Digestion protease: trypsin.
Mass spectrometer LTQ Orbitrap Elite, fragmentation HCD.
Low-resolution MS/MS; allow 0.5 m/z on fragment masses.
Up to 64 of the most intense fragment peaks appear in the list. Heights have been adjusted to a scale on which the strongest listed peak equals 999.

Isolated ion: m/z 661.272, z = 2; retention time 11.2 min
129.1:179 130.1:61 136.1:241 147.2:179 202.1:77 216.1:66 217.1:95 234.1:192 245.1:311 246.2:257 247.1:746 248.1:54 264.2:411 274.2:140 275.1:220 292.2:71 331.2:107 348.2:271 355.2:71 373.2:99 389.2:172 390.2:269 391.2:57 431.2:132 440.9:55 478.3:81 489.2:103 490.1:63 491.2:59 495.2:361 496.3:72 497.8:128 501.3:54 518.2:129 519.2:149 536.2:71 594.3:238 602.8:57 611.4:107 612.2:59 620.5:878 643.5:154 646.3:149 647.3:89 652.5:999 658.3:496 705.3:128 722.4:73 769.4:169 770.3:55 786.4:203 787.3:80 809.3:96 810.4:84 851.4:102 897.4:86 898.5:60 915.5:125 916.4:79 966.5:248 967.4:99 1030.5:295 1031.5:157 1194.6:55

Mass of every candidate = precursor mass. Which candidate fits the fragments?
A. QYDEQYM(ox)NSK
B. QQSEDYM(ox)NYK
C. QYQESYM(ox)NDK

Chosen: A (QYDEQYM(ox)NSK). The counts of b and y ions that match are 10 for A, 3 for B and 3 for C.

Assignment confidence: 99%
Ion assignments: 129.1 y1-H2O, 136.1 imm Y, 147.2 y1, 216.1 y2-H2O, 217.1 y2-NH3, 234.1 y2, 264.2 a2, 274.2 b2-H2O, 275.1 b2-NH3, 292.2 b2, 331.2 y3-NH3, 348.2 y3, 389.2 b3-H2O, 390.2 b3-NH3, 391.2 b3-NH3 iso1, 478.3 y4-NH3, 495.2 y4, 496.3 y4 iso1, 518.2 b4-H2O, 519.2 b4-NH3, 536.2 b4, 646.3 b5-H2O, 652.5 parent-H2O++, 658.3 y5, 769.4 y6-NH3, 770.3 y6-NH3 iso1, 786.4 y6, 787.3 y6 iso1, 809.3 b6-H2O, 897.4 y7-H2O, 915.5 y7, 916.4 y7 iso1, 1030.5 y8, 1031.5 y8 iso1